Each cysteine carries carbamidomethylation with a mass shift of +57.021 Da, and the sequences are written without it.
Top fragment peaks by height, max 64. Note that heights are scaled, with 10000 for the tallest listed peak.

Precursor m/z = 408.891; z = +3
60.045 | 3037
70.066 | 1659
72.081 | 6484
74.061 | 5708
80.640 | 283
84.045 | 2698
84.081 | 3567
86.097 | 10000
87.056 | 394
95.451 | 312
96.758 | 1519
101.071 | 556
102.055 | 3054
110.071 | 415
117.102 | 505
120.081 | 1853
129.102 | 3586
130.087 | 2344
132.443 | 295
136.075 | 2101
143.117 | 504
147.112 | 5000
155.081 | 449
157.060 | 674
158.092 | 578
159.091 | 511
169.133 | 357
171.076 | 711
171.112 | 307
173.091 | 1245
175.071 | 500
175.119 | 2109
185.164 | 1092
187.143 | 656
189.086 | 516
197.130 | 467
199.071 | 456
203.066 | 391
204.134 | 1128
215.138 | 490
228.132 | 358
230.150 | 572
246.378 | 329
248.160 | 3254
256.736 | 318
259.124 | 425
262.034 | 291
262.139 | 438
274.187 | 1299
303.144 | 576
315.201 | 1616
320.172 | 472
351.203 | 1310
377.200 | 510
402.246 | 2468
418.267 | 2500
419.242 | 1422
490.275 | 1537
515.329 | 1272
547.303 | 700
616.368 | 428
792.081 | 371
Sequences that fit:
1. YRVATSEGLTK (99%)
Elemental formula: C53H89N15O18
Matched intensity: 70%
Bonds covered: 7 of 10
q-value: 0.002
Observed mass: 1223.651 Da
Labelled peaks:
  60.045 immonium S
  72.081 immonium V
  74.061 y1++
  84.045 immonium E-H2O
  84.081 immonium K-NH3
  86.097 immonium L/I
  102.055 immonium E
  129.102 y1-H2O
  130.087 y1-NH3
  136.075 immonium Y
  143.117 int VA-CO
  147.112 y1
  155.081 int AT-H2O
  171.076 int TS-H2O
  171.112 int VA
  173.091 int AT
  187.143 int LT-CO
  189.086 int TS
  197.130 int LT-H2O
  215.138 int LT
  230.150 y2-H2O
  248.160 y2
  303.144 b2-NH3
  320.172 b2
  418.267 y4
  419.242 b3
  490.275 b4
  547.303 y5

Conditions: Species: Trichoplax sp. H2. The sample: material: whole animals. Enzyme used for proteolysis: trypsin. Spectra were acquired by HCD fragmentation; the instrument was Q Exactive.